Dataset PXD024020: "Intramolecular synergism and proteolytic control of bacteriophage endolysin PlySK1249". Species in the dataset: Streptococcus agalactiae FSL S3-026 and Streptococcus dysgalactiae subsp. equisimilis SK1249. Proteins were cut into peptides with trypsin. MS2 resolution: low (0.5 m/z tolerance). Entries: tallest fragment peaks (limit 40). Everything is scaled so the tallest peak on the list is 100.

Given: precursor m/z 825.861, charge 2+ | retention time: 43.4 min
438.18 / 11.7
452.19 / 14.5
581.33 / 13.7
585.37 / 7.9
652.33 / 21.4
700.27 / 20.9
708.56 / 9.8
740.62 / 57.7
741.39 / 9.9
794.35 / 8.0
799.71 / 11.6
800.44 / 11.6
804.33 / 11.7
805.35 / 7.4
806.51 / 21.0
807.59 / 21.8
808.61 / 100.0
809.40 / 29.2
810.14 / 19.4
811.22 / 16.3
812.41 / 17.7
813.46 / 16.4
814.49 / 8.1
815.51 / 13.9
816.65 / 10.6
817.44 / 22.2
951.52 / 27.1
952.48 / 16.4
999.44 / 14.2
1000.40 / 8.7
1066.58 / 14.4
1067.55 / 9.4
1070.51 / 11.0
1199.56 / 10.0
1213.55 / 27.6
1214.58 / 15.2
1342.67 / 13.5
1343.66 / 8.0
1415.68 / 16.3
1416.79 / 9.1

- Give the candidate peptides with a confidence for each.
  * GNHEFDEGLAEYNR: 99%

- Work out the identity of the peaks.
  b4 438.18
y3 452.19
y4 581.33
b5 585.37
y5 652.33
b6 700.27
y12^2 740.62
y8 951.52
y8 isotope 952.48
b9 999.44
b9 isotope 1000.40
y9 1066.58
y9 isotope 1067.55
b10 1070.51
b11 1199.56
y10 1213.55
y10 isotope 1214.58
y11 1342.67
y11 isotope 1343.66

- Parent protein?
  5'-nucleotidase (yhcR, A0A8B4RCY6, Streptococcus agalactiae), residues 125 to 138 (not unique: other genes encoding it, 2).